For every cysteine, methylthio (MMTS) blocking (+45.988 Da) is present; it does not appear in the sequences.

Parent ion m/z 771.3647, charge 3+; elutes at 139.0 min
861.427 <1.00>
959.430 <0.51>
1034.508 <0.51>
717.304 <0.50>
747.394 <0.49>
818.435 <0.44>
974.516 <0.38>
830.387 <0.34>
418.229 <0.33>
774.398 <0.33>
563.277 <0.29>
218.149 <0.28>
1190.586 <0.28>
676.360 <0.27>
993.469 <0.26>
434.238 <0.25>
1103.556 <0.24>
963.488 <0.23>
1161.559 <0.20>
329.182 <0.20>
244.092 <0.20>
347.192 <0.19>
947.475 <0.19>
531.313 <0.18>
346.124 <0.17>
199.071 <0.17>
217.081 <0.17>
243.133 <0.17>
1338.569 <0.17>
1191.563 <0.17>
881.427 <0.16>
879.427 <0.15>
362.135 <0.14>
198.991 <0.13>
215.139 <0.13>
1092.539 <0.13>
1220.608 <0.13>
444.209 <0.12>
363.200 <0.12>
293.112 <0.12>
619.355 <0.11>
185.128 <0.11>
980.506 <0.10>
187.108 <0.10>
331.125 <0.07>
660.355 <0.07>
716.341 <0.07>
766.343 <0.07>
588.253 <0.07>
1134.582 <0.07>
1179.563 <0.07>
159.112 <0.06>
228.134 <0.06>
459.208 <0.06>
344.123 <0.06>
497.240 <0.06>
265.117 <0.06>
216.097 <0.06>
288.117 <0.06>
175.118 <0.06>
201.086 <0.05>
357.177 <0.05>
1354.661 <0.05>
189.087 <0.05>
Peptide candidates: {"NEKPCVIEYSEISNELAEAK": "99%"}
Modifications: only the fixed ones | Formula: C98H158N24O36S2 | Bond coverage: 14 of 19 | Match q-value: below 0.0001
Assignments:
mz,ion
861.427,y8+
959.430,b8+
717.304,b6+
974.516,y9+
830.387,b7+
418.229,y4+
774.398,y7+
218.149,y2+
1190.586,y11+
1103.556,y10+
329.182,y3-H2O+
244.092,b2+
347.192,y3+
531.313,y5+
346.124,internal-PCV
199.071,internal-SE-H2O
217.081,internal-SE
243.133,internal-IE
1338.569,b11+
215.139,internal-IE-CO
444.209,internal-EISN
293.112,internal-EY
185.128,internal-LA
331.125,internal-SNE
660.355,y6+
588.253,internal-PCVIE
459.208,internal-PCVI
265.117,internal-EY-CO
216.097,a2+
201.086,internal-AE
357.177,internal-NEL
189.087,internal-SE-CO

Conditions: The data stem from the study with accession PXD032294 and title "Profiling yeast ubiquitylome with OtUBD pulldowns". Taxonomy: Saccharomyces cerevisiae. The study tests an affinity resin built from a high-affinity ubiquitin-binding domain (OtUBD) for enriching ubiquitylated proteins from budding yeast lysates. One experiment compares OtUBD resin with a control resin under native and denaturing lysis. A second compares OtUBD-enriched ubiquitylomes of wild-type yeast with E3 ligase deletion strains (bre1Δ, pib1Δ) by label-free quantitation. Sample details: material: whole cell lysate, affinity pulldown eluate; medium: YPD; time: mid-exponential phase. The proteins underwent trypsin digestion. The spectra were recorded on Q Exactive.